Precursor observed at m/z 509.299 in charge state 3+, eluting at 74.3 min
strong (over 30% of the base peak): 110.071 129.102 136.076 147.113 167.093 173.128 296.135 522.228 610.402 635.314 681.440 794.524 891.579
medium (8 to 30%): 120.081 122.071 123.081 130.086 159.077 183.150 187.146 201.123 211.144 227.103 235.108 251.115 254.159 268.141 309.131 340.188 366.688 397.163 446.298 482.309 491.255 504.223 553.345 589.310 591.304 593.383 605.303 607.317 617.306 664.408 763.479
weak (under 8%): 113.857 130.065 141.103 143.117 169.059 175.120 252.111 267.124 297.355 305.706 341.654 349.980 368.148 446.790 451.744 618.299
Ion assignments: 635.314: b5+ | 610.402: y5+ | 296.135: b2+ | 891.579: y8+ | 681.440: y6+ | 167.093: a1+ | 794.524: y7+ | 522.228: b4+ | 147.113: y1+ | 129.102: y1-H2O+ | 110.071: immonium H | 227.103: int. PE | 183.150: int. LP-CO | 130.086: y1-NH3+ | 617.306: b5-H2O+ | 268.141: a2+ | 366.688: b6++ | 211.144: int. LP | 504.223: b4-H2O+ | 607.317: a5+ | 254.159: int. PR | 340.188: int. PEL | 664.408: y6-NH3+ | 305.706: y5++
Sequence: [Carbamidomethyl]-HTPELPLAPRPLK, probability 0.50; alternatively H[Carbamidomethyl]TPELPLAPRPLK, probability 0.20
Measured neutral mass: 1524.875 Da

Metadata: The peptides come from proteins digested with trypsin. Precursor fragmentation: HCD.